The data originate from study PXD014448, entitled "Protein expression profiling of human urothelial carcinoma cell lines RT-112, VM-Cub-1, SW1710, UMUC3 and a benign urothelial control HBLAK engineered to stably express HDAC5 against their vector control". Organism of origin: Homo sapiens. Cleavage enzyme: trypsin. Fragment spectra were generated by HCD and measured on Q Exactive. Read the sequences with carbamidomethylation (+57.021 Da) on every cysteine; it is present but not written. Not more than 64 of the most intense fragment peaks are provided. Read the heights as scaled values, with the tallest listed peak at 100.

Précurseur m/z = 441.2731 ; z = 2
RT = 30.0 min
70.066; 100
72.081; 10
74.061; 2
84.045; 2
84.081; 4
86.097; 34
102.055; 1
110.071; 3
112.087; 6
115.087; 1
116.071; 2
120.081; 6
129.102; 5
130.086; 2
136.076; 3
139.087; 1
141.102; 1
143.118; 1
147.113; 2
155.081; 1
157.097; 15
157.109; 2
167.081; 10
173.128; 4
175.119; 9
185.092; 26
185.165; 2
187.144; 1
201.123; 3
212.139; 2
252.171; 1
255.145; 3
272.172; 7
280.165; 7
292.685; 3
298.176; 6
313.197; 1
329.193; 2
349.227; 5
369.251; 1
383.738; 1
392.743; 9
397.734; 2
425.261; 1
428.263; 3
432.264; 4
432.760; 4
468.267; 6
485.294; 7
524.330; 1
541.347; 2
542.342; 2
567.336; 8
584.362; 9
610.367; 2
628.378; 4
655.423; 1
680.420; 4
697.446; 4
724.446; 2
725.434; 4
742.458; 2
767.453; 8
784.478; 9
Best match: PSRIPRR
Probability: 0.50
Competing matches: SPRLRPR (0.05)
The evidence is split between these peptides.
Peak assignments for the first candidate:
70.066; 100 <P immonium>
72.081; 10 <?>
74.061; 2 <?>
84.045; 2 <?>
84.081; 4 <?>
86.097; 34 <L/I immonium>
102.055; 1 <?>
110.071; 3 <?>
112.087; 6 <?>
115.087; 1 <?>
116.071; 2 <?>
120.081; 6 <?>
129.102; 5 <?>
130.086; 2 <?>
136.076; 3 <?>
139.087; 1 <?>
141.102; 1 <?>
143.118; 1 <?>
147.113; 2 <?>
155.081; 1 <?>
157.097; 15 <a2>
157.109; 2 <?>
167.081; 10 <b2-H2O>
173.128; 4 <?>
175.119; 9 <y1>
185.092; 26 <b2>
185.165; 2 <?>
187.144; 1 <?>
201.123; 3 <?>
212.139; 2 <?>
252.171; 1 <?>
255.145; 3 <?>
272.172; 7 <?>
280.165; 7 <?>
292.685; 3 <?>
298.176; 6 <?>
313.197; 1 <a3>
329.193; 2 <?>
349.227; 5 <y5 2+>
369.251; 1 <?>
383.738; 1 <y6-H2O 2+>
392.743; 9 <y6 2+>
397.734; 2 <?>
425.261; 1 <?>
428.263; 3 <y3>
432.264; 4 <precursor-H2O 2+>
432.760; 4 <precursor-NH3 2+>
468.267; 6 <?>
485.294; 7 <?>
524.330; 1 <y4-NH3>
541.347; 2 <y4>
542.342; 2 <?>
567.336; 8 <?>
584.362; 9 <?>
610.367; 2 <?>
628.378; 4 <?>
655.423; 1 <?>
680.420; 4 <y5-NH3>
697.446; 4 <y5>
724.446; 2 <?>
725.434; 4 <?>
742.458; 2 <?>
767.453; 8 <y6-NH3>
784.478; 9 <y6>